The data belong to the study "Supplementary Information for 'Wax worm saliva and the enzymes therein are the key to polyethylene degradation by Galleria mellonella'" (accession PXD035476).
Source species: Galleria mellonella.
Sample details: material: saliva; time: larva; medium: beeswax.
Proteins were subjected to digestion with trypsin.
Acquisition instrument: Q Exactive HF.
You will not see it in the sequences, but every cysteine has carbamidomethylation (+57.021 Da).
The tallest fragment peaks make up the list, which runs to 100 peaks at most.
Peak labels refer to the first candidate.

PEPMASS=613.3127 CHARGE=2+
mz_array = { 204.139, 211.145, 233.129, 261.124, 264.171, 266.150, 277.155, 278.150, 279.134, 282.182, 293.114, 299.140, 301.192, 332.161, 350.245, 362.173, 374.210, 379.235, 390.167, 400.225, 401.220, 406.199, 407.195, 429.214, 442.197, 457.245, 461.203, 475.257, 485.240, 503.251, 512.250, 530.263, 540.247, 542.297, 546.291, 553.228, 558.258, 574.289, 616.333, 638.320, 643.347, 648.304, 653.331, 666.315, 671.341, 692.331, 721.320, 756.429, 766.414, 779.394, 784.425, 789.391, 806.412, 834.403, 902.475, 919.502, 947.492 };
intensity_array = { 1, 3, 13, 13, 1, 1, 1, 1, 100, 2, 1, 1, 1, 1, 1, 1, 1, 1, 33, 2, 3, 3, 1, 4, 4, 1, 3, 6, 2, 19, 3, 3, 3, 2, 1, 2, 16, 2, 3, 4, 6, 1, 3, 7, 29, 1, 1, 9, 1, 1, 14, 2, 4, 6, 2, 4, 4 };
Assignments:
* 279.134 = y2
* 442.197 = y3
* 211.145 = b2
* 282.182 = b3
* 379.235 = b4
* 542.297 = b5
* 671.341 = b6
* 784.425 = b7
* 947.492 = b8
* 261.124 = y2-H2O
* 666.315 = y5-H2O
* 264.171 = b3-H2O
* 653.331 = b6-H2O
* 766.414 = b7-H2O
* 643.347 = a6
* 756.429 = a7
* 266.150 = internal-PAP
* 277.155 = internal-IY
* 293.114 = internal-YE
* 332.161 = internal-APY
* 374.210 = internal-IYP
* 390.167 = internal-PYE
* 406.199 = internal-YEI
* 429.214 = internal-PAPY
* 461.203 = internal-APYE
* 503.251 = internal-PYEI
* 558.258 = internal-PAPYE
Likeliest peptide: IPAPYEIYPY, probability 0.99
Mods: none | Chemical formula: C62H84N10O16 | Theoretical neutral mass: 1224.6067 Da | Mass error: +3.4 ppm | Intensity explained: 78% | Cleavages seen: 7 of 9 | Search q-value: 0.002 | Residues whose order the peaks leave open: I1-P2, P9-Y10